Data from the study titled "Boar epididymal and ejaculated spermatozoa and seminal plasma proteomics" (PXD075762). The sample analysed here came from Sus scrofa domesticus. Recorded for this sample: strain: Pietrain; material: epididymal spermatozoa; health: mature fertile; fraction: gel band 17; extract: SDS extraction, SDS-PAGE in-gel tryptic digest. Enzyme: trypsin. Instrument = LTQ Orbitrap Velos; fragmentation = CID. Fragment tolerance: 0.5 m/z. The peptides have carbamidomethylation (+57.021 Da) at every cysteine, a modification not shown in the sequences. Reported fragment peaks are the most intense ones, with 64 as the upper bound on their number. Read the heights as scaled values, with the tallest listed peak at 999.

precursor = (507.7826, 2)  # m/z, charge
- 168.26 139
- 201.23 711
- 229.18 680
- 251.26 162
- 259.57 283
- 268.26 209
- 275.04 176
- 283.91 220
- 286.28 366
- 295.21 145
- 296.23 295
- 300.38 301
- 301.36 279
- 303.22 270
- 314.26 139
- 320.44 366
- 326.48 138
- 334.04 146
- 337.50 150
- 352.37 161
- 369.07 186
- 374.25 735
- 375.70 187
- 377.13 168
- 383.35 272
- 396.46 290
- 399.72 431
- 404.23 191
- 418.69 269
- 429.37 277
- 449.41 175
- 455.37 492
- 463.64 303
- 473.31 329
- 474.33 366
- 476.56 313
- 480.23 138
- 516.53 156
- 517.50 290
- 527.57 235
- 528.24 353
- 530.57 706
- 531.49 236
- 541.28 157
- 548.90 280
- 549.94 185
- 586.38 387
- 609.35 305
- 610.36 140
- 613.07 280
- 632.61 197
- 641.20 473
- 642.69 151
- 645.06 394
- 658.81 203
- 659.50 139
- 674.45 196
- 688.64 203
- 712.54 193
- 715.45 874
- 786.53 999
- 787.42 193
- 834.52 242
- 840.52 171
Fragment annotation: 303.22: y2 +QR, 374.25: y3 +A, 586.38: y5 +VL, 715.45: y6 +E, 786.53: y7 +A, 229.18: b2 +DI, 429.37: b4 +AE, 528.24: b5 +V, 712.54: b7 +LA, 840.52: b8 +Q, 201.23: a2, 787.42: y7+i
Possible sequences:
1. DIAEVLAQR [almost certain, 99%]
Molecular formula: C43H75N13O15
Precursor error: +0.1 ppm
Intensity explained: 31%
Cleavages seen: 7 of 8
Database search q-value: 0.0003
Observed mass: 1013.551 Da
Residues the ladder does not order: D1-I2